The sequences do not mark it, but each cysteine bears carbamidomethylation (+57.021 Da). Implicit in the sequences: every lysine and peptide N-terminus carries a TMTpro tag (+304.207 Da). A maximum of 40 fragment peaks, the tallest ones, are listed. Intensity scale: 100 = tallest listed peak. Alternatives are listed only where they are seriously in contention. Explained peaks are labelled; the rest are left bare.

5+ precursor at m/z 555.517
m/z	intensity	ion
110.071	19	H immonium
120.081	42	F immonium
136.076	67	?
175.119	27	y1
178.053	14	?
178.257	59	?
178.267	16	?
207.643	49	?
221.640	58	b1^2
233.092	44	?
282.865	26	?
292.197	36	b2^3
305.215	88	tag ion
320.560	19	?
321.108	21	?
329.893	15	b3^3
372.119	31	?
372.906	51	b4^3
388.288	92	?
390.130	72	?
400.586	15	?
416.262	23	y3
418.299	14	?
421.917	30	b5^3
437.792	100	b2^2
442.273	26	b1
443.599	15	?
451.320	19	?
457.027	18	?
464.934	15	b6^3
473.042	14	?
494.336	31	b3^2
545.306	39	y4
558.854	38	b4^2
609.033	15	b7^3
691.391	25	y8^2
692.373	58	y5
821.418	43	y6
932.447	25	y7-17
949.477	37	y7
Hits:
- HKLEM[Oxidation]EKQEFEQLR - 99%
PTMs: oxidation on M5 | Chemical formula: C104[13C]21H204N26[15N]6O35S | Calculated monoisotopic mass: 2772.5414 Da | Explained intensity: 58% | Backbone bonds with an ion: 12 of 13 | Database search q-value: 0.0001 | Protein: Nexilin (Nexn, Q7TPW1) | Position in protein: 330-343 | Taxon: Mus musculus | Measured neutral mass: 2772.549 Da | Order taken from the database: Q12-L13

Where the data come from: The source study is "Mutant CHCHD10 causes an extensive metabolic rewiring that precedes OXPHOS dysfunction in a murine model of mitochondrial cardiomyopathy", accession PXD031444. Source species: Mus musculus. Sample conditions: material: heart. Protease for the digest: trypsin. Spectra were recorded on Orbitrap Fusion Lumos using HCD fragmentation.